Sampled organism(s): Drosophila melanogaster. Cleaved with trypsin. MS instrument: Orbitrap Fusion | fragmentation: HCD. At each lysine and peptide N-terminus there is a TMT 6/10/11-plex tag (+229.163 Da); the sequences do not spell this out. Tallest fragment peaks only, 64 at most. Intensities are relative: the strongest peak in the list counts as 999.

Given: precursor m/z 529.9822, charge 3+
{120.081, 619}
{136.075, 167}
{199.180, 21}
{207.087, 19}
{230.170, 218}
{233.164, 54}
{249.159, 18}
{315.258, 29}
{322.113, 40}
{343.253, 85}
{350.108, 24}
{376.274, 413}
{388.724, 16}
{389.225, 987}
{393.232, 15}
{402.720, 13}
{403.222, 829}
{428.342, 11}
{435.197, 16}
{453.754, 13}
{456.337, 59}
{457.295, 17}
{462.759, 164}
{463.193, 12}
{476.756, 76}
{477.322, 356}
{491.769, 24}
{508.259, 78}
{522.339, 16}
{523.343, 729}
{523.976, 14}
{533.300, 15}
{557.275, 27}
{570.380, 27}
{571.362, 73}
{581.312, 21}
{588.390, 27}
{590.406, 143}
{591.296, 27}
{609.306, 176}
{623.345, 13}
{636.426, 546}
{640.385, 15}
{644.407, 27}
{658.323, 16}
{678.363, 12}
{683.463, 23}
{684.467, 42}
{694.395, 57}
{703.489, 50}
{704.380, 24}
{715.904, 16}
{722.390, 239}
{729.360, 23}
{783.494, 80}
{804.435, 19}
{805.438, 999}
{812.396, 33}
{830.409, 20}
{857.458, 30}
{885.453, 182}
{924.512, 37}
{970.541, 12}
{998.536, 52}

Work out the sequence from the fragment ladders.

Precursor at m/z 529.9822 and 3+, hence neutral mass 1586.925 Da.

The y series goes from the C-terminus, and its starting value is water plus a proton (19.018):
y1 376.274: +357.256 = K(+229.16)
y2 477.322: +101.048 = T
y3 590.406: +113.084 = L/I
y4 703.489: +113.083 = L/I
What is left from the last y ion to MH+: 884.44 = an unresolved gap

We read the b series from the N-terminus, starting from a proton (1.007):
b1 393.232: +392.225 = Y with the terminal +229.16
b2 508.259: +115.027 = D
b3 609.306: +101.047 = T
b4 722.390: +113.084 = L/I
b5 885.453: +163.063 = Y
b6 998.536: +113.083 = L/I
From the last b ion up to MH+ less water: 571.39 = an unresolved gap

Matched peptide: YDTIYLITK. Calculated mass: 1586.933 Da. Note that the steps do not separate L from I.

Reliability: 0.99
Peak labels: 136.075 -> imm. Y | 230.170 -> tag ion | 376.274 -> y1 | 393.232 -> b1 | 477.322 -> y2 | 508.259 -> b2 | 523.976 -> precursor-H2O(3+) | 581.312 -> a3 | 590.406 -> y3 | 591.296 -> b3-H2O | 609.306 -> b3 | 694.395 -> a4 | 703.489 -> y4 | 704.380 -> b4-H2O | 722.390 -> b4 | 857.458 -> a5 | 885.453 -> b5 | 970.541 -> a6 | 998.536 -> b6